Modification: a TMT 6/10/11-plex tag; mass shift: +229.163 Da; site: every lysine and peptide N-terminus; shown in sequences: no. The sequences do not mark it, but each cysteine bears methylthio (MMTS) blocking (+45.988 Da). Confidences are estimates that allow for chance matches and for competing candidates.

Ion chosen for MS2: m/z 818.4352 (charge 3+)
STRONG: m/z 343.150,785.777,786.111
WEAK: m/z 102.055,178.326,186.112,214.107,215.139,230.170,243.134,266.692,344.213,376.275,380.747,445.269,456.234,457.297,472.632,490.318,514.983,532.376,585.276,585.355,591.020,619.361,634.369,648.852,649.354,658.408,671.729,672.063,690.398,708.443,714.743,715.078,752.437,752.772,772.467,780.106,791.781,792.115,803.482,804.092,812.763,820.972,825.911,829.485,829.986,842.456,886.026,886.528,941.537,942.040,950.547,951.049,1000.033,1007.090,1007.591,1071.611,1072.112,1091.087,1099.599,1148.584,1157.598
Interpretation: NLQQEISDLTEQIAEGGK and a sodium ion in place of a proton (+21.982 Da), position not fixed by the fragments (confidence 40%)
Neutral mass: 2452.284 Da
Ions assigned: 102.06 -> immonium E; 230.17 -> whole tag; 344.21 -> b1; 376.28 -> y1; 457.30 -> b2; 490.32 -> y3; 585.36 -> b3; 619.36 -> y4; 648.85 -> y10^2; 649.35 -> y10^2+i; 690.40 -> y5; 803.48 -> y6; 812.76 -> parent-NH3^3; 842.46 -> b5; 1157.60 -> b8

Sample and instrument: This sample is of Mus musculus origin. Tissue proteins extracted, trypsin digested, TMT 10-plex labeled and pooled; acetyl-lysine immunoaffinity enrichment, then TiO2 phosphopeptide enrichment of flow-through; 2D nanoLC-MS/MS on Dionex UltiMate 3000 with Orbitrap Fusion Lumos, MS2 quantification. The peptides result from digestion with trypsin. MS instrument: Orbitrap Fusion Lumos.